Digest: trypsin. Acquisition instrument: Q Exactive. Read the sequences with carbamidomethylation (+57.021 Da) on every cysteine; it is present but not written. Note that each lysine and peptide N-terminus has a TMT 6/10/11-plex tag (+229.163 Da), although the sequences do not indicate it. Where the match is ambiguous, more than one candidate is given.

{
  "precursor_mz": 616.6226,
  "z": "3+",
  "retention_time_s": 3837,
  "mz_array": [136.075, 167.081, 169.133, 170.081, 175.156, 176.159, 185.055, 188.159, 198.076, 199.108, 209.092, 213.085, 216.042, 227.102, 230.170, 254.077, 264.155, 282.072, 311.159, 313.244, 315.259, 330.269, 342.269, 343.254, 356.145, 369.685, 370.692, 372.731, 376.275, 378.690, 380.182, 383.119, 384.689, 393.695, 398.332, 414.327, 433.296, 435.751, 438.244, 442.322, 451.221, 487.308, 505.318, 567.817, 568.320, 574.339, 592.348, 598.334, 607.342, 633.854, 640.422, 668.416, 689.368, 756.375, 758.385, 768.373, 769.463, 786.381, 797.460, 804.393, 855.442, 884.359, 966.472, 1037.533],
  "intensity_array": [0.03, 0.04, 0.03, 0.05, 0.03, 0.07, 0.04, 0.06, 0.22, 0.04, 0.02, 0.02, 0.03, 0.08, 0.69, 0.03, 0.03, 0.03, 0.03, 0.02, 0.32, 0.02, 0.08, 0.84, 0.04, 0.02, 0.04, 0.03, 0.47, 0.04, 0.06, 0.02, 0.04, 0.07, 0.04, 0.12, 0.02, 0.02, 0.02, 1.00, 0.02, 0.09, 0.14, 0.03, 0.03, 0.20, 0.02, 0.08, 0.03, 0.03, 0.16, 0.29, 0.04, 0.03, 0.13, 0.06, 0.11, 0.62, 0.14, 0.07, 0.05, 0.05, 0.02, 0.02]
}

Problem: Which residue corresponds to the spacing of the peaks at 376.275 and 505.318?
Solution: For a gap of 129.043, the match is glutamate (E), with residue mass 129.043.

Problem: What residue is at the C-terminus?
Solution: K, that is, lysine.

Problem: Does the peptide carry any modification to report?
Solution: Yes, specifically phosphorylation on S7 and phosphorylation on S9.

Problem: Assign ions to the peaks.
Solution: y1 at 376.275; y2 at 505.318; b1 at 343.254; b2 at 442.322; b4 at 668.416; b5 at 797.460; y2-H2O at 487.308; y3-H3PO4 at 574.339; y4-H3PO4 at 689.368; a1 at 315.259; a2 at 414.327; a4 at 640.422; a5 at 769.463; PE-CO internal at 199.108; PE-H2O internal at 209.092; PE internal at 227.102; PEE internal at 356.145; intact tag at 230.170

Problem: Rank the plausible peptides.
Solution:
1. IVPEEPS[Phospho]DS[Phospho]EK (0.99)

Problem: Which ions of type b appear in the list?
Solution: b1, b2, b4 and b5.